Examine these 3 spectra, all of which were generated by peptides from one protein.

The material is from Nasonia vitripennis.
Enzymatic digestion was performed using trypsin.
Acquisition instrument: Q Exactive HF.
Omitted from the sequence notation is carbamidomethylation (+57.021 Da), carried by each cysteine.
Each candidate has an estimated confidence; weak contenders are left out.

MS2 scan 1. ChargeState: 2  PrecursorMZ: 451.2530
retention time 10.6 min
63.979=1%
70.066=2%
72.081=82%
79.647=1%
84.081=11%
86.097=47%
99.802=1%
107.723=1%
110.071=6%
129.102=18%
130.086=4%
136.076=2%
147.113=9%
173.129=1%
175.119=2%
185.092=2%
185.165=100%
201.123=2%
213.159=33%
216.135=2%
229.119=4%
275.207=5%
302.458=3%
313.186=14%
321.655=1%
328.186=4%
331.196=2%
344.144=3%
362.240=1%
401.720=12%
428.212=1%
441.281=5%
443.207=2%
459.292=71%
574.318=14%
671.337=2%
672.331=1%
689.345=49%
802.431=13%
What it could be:
  VLDDPSKK [very high, 99%]
Annotated peaks:
immonium P 70.066
immonium V 72.081
immonium K-NH3 84.081
immonium L/I 86.097
y1-H2O 129.102
y1-NH3 130.086
y1 147.113
internal PS 185.092
a2 185.165
internal LD-CO 201.123
b2 213.159
internal SK 216.135
internal LD 229.119
y2 275.207
internal PSK 313.186
b3 328.186
internal LDD 344.144
y3 362.240
y7++ 401.720
internal DPSK 428.212
y4-H2O 441.281
y4 459.292
y5 574.318
y6-H2O 671.337
y6 689.345
y7 802.431

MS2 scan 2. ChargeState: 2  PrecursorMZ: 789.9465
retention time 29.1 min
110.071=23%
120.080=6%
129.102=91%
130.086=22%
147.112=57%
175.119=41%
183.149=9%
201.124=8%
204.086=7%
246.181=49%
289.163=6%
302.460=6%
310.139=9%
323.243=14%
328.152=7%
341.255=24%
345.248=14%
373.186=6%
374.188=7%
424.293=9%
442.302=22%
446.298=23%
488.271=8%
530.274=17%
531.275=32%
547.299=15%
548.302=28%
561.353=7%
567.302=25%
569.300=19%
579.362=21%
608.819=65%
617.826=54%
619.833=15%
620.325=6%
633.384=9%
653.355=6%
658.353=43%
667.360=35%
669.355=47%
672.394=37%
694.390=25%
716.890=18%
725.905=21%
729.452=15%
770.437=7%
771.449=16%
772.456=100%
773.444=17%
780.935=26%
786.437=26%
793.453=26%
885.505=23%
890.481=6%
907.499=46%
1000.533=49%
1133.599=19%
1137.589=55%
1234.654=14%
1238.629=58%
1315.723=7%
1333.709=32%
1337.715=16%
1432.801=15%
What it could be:
  KLVTHDVNPETVVK [very high, 99%]
Annotated peaks:
immonium H 110.071
y1-H2O 129.102
y1-NH3 130.086
y1 147.112
internal VT 201.124
y2 246.181
internal PET-H2O 310.139
b3-H2O 323.243
internal PET 328.152
b3 341.255
y3 345.248
b4-H2O 424.293
b4 442.302
y4 446.298
b5-H2O 561.353
b10++ 567.302
y10++ 569.300
b5 579.362
b11-H2O++ 608.819
b11++ 617.826
b12-H2O++ 658.353
b12++ 667.360
y12++ 669.355
y6 672.394
b6 694.390
b13++ 716.890
y13++ 725.905
parent-H2O++ 780.935
y7 786.437
b7 793.453
y8 885.505
b8-NH3 890.481
b8 907.499
y9 1000.533
b10 1133.599
y10 1137.589
b11 1234.654
y11 1238.629
b12 1333.709
y12 1337.715

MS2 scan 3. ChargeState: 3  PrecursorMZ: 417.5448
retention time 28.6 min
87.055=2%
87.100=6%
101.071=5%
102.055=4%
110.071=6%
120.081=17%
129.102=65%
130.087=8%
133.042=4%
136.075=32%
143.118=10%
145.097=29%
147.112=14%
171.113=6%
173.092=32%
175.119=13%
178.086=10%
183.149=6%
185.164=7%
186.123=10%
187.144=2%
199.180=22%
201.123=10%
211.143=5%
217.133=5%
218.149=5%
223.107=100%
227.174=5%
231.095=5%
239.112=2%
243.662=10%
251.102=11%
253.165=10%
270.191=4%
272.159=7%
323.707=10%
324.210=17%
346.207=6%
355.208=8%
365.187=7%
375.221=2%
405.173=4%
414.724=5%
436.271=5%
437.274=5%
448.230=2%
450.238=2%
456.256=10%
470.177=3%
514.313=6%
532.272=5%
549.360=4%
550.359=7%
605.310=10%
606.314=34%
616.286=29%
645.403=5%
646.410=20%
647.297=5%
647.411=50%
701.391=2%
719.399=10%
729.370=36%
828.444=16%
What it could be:
  SYTAVLCTHAK [very high, 99%]
Annotated peaks:
immonium H 110.071
y1-H2O 129.102
y1-NH3 130.087
immonium C(cam) 133.042
immonium Y 136.075
y1 147.112
y2-NH3 201.123
y2 218.149
a2 223.107
b2 251.102
internal TAV 272.159
y3 355.208
y6++ 365.187
b4-H2O 405.173
y7++ 414.724
y8++ 450.238
y4 456.256
y5 616.286
y6 729.370
y7 828.444

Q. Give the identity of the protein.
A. Leucine-rich PPR motif-containing protein, mitochondrial (A0A7M7LV84).

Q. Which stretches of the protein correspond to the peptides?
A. SYTAVLCTHAK (254-264), KLVTHDVNPETVVK (368-381), VLDDPSKK (1150-1157).

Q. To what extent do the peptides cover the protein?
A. 33/1339 residues (2%).